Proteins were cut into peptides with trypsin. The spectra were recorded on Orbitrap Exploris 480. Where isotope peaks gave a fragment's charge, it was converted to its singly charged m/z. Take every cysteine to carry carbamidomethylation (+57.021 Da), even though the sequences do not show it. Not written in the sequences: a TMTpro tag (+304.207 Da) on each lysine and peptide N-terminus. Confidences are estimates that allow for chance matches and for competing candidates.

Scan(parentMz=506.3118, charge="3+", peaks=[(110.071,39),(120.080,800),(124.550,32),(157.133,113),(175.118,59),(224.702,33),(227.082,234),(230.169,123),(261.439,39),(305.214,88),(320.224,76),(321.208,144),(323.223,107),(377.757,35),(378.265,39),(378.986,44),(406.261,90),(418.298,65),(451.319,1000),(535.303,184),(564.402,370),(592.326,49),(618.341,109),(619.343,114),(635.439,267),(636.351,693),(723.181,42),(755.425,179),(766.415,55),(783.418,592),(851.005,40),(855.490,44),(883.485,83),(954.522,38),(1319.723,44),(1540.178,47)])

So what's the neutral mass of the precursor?
1515.914 Da, found by subtracting 1.00728 from the m/z and multiplying the difference by 3.

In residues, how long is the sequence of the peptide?
8 residues long.

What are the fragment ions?
y1 = 451.319; y2 = 564.402; y3 = 635.439; b1 = 406.261; b2 = 535.303; b3 = 636.351; b4 = 783.418; b3-H2O = 618.341; a1 = 378.265; a4 = 755.425; imm F = 120.080; cleaved tag = 305.214

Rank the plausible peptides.
TETFVAIK
Match confidence: near certain, 99%
Not ruled out: nothing close

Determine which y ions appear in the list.
y1, y2 and y3.

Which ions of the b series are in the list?
b1, b2, b3 and b4.